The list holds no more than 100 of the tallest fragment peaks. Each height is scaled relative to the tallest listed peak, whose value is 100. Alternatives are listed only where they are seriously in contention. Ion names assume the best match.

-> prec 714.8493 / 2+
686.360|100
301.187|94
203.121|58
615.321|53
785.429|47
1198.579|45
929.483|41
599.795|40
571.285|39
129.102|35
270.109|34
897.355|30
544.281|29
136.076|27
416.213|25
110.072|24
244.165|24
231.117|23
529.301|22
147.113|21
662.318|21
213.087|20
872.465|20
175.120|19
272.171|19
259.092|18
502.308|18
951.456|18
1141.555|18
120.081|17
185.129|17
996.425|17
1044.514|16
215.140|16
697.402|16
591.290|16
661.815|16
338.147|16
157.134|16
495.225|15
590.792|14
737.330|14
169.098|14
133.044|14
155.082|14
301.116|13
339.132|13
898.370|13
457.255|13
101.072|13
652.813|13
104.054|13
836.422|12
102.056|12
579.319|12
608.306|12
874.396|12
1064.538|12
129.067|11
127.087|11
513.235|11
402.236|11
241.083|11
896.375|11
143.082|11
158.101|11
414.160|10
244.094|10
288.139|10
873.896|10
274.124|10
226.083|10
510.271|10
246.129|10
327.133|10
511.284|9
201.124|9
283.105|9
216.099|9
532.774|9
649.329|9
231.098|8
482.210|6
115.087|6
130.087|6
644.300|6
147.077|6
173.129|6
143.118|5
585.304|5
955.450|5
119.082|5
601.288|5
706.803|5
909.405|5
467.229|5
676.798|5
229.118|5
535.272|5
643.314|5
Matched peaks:
101.072,Q immonium
104.054,M immonium
175.120,y1
203.121,a2
216.099,internal ASG
231.117,b2
270.109,internal GPD
272.171,y2
288.139,b3
327.133,internal GPDG
457.255,y4
482.210,b5-H2O
544.281,y5
571.285,y12^2
590.792,y13-H2O^2
591.290,y13-NH3^2
599.795,y13^2
615.321,y6
649.329,y14^2
686.360,y7
785.429,y8
872.465,y9
929.483,y10
1044.514,y11
1141.555,y12
1198.579,y13
Match: MVGPDGSVAASGQPR, probability 99%
PTMs: none
Calculated monoisotopic mass: 1427.6827 Da
Backbone bonds with an ion: 13 of 14
Source protein: Chaperone protein DnaJ subfamily B (GL50803_0017483, A8BFG8)
Observed mass: 1427.684 Da

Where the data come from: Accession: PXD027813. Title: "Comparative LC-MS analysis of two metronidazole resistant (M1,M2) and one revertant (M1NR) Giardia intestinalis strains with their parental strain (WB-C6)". Species: Giardia lamblia ATCC 50803. Conditions of this sample: material: trophozoite cells; medium: TYI-S-33; strain: WB-C6; genotype: parental, metronidazole sensitive. Enzyme used for proteolysis: trypsin. Note that the data were acquired on Q Exactive Plus with HCD fragmentation.